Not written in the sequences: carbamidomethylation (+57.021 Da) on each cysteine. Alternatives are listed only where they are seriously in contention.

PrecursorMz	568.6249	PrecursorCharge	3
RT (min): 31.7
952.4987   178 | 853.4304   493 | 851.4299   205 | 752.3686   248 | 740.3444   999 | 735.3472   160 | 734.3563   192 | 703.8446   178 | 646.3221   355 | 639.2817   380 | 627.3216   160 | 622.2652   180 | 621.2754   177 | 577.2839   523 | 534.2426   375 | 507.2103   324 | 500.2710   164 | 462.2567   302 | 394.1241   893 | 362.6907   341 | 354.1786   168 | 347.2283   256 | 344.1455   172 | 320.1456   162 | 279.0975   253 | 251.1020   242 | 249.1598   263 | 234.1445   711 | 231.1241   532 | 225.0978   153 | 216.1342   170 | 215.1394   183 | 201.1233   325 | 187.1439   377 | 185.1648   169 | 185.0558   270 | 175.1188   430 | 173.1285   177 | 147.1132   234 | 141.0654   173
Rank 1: DNGKHSLVIYDDLSK
Match confidence: high
Alternative assignments: none
Calculated mass: 1702.8526 Da; Intensity explained: 68%; Observed mass: 1702.853 Da; Stretches of unproven order: D1-S6
Labelled peaks:
952.4987   178 "y8" | 853.4304   493 "y7" | 851.4299   205 "b8" | 752.3686   248 "b7" | 740.3444   999 "y6" | 735.3472   160 "b7-NH3" | 734.3563   192 "b7-H2O" | 703.8446   178 "?" | 646.3221   355 "?" | 639.2817   380 "b6" | 627.3216   160 "?" | 622.2652   180 "?" | 621.2754   177 "b6-H2O" | 577.2839   523 "y5" | 534.2426   375 "b5-H2O" | 507.2103   324 "internal-IYDD" | 500.2710   164 "?" | 462.2567   302 "y4" | 394.1241   893 "internal-YDD" | 362.6907   341 "?" | 354.1786   168 "?" | 347.2283   256 "y3" | 344.1455   172 "internal-DDL" | 320.1456   162 "b6 2+" | 279.0975   253 "internal-YD" | 251.1020   242 "internal-YD-CO" | 249.1598   263 "?" | 234.1445   711 "y2" | 231.1241   532 "?" | 225.0978   153 "internal-HS" | 216.1342   170 "y2-H2O" | 215.1394   183 "?" | 201.1233   325 "internal-SL" | 187.1439   377 "?" | 185.1648   169 "?" | 185.0558   270 "?" | 175.1188   430 "?" | 173.1285   177 "internal-SL-CO" | 147.1132   234 "y1" | 141.0654   173 "?"

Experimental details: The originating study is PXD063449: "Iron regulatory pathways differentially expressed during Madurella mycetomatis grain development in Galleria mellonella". Sample origin: Madurella mycetomatis. Protein digestion was performed with trypsin. Instrument = Q Exactive; fragmentation = HCD.